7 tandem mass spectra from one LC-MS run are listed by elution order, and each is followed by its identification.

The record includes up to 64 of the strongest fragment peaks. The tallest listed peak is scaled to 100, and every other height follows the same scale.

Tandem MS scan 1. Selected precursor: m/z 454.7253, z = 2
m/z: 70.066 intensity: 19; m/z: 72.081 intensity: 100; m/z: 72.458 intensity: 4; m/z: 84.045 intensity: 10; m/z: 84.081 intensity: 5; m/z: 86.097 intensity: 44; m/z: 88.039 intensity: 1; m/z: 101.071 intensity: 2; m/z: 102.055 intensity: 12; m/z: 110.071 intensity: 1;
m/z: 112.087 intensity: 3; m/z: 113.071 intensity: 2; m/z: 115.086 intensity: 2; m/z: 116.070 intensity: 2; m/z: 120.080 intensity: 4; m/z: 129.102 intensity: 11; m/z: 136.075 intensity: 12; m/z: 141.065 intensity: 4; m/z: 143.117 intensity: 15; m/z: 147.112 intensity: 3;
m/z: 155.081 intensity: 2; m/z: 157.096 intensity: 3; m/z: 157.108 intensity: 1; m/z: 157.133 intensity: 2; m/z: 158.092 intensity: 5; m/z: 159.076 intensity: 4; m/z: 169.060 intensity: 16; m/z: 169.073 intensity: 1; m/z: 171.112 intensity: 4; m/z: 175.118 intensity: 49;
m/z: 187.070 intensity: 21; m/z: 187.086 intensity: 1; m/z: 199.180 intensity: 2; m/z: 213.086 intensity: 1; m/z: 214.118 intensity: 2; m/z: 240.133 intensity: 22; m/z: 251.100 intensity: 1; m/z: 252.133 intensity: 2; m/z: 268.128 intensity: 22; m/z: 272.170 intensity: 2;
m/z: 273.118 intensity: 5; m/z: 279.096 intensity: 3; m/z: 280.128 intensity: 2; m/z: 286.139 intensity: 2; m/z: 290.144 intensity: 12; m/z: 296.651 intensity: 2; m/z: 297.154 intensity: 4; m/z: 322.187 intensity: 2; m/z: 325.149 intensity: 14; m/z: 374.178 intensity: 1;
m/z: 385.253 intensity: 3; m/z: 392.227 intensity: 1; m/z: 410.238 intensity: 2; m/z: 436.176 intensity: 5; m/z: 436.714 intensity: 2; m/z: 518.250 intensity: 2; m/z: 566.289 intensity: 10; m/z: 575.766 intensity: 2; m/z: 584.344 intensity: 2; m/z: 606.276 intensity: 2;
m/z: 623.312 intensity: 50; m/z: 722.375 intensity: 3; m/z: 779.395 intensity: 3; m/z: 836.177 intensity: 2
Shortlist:
1) EGVGLYDR - almost certain, 99%
Chemical formula: C39H61N11O14 | Explained intensity: 80% | Cleavages seen: 6 of 7
Peak assignments: 72.08 -> Imm-V, 84.05 -> Imm-E-H2O, 86.10 -> Imm-L/I, 88.04 -> Imm-D, 102.06 -> a1, 112.09 -> Imm-R-NH3, 129.10 -> internal-GV-CO, 136.08 -> Imm-Y, 143.12 -> internal-GL-CO, 157.10 -> internal-GV, 157.11 -> y1-H2O, 158.09 -> y1-NH3, 159.08 -> a2, 169.06 -> b2-H2O, 171.11 -> internal-GL, 175.12 -> y1, 187.07 -> b2, 214.12 -> internal-GVG, 251.10 -> internal-YD-CO, 268.13 -> b3-H2O, 273.12 -> y2-NH3, 279.10 -> internal-YD, 286.14 -> b3, 290.14 -> y2, 325.15 -> b4-H2O, 436.18 -> y3-NH3, 566.29 -> y4, 623.31 -> y5, 722.38 -> y6, 779.40 -> y7

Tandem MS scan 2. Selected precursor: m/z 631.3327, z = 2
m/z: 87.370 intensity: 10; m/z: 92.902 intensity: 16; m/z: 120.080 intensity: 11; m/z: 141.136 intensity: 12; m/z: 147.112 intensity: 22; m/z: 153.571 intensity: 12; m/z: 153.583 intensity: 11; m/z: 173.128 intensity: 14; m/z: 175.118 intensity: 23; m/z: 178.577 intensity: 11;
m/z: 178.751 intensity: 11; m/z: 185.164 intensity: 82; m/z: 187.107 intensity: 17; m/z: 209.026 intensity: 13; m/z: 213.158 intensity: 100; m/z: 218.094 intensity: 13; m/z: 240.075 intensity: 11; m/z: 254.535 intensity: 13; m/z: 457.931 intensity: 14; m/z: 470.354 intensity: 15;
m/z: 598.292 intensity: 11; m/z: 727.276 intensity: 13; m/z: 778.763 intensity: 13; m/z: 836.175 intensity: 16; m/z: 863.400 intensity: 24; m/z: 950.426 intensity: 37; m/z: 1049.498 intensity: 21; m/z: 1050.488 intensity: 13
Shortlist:
1) VLVSGSDDQTIK - highly likely, 90%
Chemical formula: C53H92N14O21 | Explained intensity: 52% | Cleavages seen: 4 of 11
Peak assignments: 147.11 -> y1, 185.16 -> a2, 187.11 -> internal-VS, 213.16 -> b2, 863.40 -> y8, 950.43 -> y9, 1049.50 -> y10

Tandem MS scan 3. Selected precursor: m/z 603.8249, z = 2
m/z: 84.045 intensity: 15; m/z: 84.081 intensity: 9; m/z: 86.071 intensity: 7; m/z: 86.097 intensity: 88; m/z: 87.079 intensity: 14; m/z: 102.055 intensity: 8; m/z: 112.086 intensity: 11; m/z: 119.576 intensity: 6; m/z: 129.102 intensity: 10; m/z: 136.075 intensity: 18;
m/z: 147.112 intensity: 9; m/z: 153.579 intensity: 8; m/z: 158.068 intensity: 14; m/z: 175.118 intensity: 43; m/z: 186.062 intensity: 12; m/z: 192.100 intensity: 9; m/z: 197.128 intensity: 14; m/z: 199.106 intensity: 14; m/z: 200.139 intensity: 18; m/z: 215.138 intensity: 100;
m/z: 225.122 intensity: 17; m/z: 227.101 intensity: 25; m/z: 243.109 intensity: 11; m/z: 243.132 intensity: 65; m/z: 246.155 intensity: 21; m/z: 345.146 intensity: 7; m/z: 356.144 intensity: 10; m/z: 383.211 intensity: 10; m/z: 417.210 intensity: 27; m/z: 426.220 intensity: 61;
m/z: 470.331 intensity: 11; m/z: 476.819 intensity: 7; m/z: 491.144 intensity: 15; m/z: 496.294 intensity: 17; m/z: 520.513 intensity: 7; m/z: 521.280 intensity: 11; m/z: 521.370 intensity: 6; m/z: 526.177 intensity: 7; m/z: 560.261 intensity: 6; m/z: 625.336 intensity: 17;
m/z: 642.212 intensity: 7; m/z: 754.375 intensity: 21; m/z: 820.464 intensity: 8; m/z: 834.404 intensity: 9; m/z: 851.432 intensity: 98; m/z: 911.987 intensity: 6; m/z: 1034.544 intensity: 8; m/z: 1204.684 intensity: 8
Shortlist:
1) ELLPEELHAR - almost certain, 99%
Chemical formula: C53H87N15O17 | Explained intensity: 71% | Cleavages seen: 8 of 9
Peak assignments: 84.05 -> Imm-E-H2O, 86.10 -> Imm-L/I, 102.06 -> a1, 112.09 -> Imm-R-NH3, 175.12 -> y1, 199.11 -> internal-PE-CO, 215.14 -> a2, 225.12 -> b2-H2O, 227.10 -> internal-PE, 243.13 -> b2, 246.16 -> y2, 356.14 -> internal-PEE, 383.21 -> y3, 417.21 -> y7-H2O^2, 426.22 -> y7^2, 496.29 -> y4, 625.34 -> y5, 754.38 -> y6, 834.40 -> y7-NH3, 851.43 -> y7

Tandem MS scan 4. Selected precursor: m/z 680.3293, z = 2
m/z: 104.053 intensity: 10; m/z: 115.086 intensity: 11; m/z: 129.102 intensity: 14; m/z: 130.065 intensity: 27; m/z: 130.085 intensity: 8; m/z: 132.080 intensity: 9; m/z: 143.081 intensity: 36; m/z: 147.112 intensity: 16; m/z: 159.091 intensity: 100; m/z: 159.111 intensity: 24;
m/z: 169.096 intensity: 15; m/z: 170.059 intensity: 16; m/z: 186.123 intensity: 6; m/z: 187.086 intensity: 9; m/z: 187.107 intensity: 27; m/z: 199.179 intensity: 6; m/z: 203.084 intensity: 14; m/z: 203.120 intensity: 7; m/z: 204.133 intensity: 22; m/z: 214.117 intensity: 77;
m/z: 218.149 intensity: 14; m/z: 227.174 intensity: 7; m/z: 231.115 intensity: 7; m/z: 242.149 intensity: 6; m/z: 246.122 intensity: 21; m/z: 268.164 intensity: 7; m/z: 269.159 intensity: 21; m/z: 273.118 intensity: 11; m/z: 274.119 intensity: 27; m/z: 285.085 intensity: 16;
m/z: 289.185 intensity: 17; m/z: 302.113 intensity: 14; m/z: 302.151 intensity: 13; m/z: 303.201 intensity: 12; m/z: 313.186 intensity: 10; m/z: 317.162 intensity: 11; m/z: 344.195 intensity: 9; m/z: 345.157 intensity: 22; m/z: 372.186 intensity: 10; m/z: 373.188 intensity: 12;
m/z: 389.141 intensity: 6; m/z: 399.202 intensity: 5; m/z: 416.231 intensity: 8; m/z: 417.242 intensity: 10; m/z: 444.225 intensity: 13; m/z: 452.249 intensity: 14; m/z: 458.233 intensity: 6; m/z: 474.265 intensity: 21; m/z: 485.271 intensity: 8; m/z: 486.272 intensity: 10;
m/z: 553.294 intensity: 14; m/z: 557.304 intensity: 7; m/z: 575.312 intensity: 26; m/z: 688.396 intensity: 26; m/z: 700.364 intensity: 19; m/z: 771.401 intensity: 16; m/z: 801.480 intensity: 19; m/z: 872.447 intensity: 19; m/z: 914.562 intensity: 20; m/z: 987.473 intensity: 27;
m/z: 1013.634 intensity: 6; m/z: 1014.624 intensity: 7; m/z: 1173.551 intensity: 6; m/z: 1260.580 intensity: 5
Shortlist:
1) VSWDTAFTYAAK - almost certain, 99%
Chemical formula: C64H90N14O19 | Explained intensity: 36% | Cleavages seen: 11 of 11
Peak assignments: 129.10 -> y1-H2O, 130.09 -> y1-NH3, 147.11 -> y1, 159.09 -> Imm-W, 159.11 -> a2, 169.10 -> b2-H2O, 187.11 -> b2, 218.15 -> y2, 289.19 -> y3, 373.19 -> b3, 389.14 -> internal-SWD, 452.25 -> y4, 553.29 -> y5, 700.36 -> y6, 771.40 -> y7, 872.45 -> y8, 987.47 -> y9, 1173.55 -> y10, 1260.58 -> y11
Likely interfering peptide: AAAMVLIITGNVGK (2+), giving 143.08 -> b2, 204.13 -> y2, 214.12 -> b3, 303.20 -> y3, 345.16 -> b4, 417.24 -> y4, 444.23 -> b5, 474.27 -> y5, 575.31 -> y6, 688.40 -> y7, 801.48 -> y8, 914.56 -> y9, 1013.63 -> y10

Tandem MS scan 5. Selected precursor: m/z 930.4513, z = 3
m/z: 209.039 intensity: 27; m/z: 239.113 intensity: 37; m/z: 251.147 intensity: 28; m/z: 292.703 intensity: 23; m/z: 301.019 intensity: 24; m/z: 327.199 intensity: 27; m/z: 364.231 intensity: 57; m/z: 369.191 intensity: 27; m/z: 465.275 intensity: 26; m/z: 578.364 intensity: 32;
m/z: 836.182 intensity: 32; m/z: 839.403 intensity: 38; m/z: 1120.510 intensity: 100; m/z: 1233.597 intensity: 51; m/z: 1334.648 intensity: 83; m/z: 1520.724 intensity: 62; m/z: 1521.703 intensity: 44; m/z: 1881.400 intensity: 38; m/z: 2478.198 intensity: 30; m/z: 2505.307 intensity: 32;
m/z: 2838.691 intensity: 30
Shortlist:
1) LLHTLMNESMVWTLSGHTFWTER - highly likely, 90%
Chemical formula: C126H189N33O35S2 | Explained intensity: 61% | Cleavages seen: 8 of 22
Peak assignments: 239.11 -> internal-HT, 251.15 -> internal-LH, 364.23 -> b3, 465.28 -> b4, 578.36 -> b5, 839.40 -> y6, 1120.51 -> y9, 1233.60 -> y10, 1334.65 -> y11, 1520.72 -> y12

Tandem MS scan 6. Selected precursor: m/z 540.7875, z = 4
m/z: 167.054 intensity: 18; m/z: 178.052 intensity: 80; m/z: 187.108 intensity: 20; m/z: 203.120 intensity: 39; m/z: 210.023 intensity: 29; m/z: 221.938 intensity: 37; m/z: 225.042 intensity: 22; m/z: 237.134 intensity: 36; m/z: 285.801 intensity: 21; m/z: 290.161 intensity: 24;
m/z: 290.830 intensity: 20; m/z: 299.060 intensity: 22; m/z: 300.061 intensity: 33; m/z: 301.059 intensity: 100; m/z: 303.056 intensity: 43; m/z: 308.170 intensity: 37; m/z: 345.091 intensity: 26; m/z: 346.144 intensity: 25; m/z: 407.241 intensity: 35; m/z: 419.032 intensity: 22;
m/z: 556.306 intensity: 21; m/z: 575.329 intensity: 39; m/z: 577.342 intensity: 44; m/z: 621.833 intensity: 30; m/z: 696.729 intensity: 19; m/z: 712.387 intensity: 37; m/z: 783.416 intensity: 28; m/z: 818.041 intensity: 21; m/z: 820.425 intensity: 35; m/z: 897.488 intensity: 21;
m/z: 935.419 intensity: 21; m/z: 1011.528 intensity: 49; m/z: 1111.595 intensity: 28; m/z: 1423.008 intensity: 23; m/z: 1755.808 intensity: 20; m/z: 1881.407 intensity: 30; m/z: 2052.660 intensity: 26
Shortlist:
1) HVAVIGAGDVMVDIAHWLTR - highly likely, 90%
Chemical formula: C97H154N28O26S | Explained intensity: 33% | Cleavages seen: 9 of 19
Peak assignments: 237.13 -> b2, 290.16 -> b3-H2O, 308.17 -> b3, 346.14 -> internal-DVM, 407.24 -> b4, 575.33 -> y4, 577.34 -> b6, 712.39 -> y5, 783.42 -> y6, 820.43 -> b9, 1011.53 -> y8

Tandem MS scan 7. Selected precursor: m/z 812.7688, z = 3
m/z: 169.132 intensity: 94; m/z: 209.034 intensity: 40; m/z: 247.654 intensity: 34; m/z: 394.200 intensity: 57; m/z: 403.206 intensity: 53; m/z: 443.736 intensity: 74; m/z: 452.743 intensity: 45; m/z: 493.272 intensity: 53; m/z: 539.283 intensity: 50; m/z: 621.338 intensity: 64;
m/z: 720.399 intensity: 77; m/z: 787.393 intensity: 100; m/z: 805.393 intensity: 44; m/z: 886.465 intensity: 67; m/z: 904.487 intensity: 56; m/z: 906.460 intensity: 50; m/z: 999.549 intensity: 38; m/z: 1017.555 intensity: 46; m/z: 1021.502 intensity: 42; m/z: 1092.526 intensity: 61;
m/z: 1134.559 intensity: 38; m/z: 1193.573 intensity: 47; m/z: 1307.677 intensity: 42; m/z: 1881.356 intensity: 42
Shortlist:
1) PVSSSVFTVLLLTADADVQAQFK - highly likely, 90%
Chemical formula: C111H178N26O35 | Explained intensity: 68% | Cleavages seen: 10 of 22
Peak assignments: 169.13 -> a2, 493.27 -> y4, 539.28 -> b6-H2O, 621.34 -> y5, 720.40 -> y6, 787.39 -> b8-H2O, 805.39 -> b8, 886.47 -> b9-H2O, 904.49 -> b9, 906.46 -> y8, 999.55 -> b10-H2O, 1017.56 -> b10, 1021.50 -> y9, 1092.53 -> y10, 1193.57 -> y11

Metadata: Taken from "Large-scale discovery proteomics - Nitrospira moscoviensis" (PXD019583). The analysed material came from Nitrospira moscoviensis. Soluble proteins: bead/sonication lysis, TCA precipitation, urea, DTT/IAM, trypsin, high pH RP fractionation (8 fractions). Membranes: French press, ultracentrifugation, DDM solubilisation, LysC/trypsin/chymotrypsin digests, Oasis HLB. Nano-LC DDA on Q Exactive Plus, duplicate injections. Recorded for this sample: run type: fraction series; strain: M-1; genome: NZ_CP011801.1; material: cells; medium: NOB mineral salts medium with nitrite; setting: membrane bioreactor, steady state; extract: soluble protein fraction, high pH reversed-phase fractionated; fraction: high pH fraction 2. The peptides come from proteins digested with trypsin.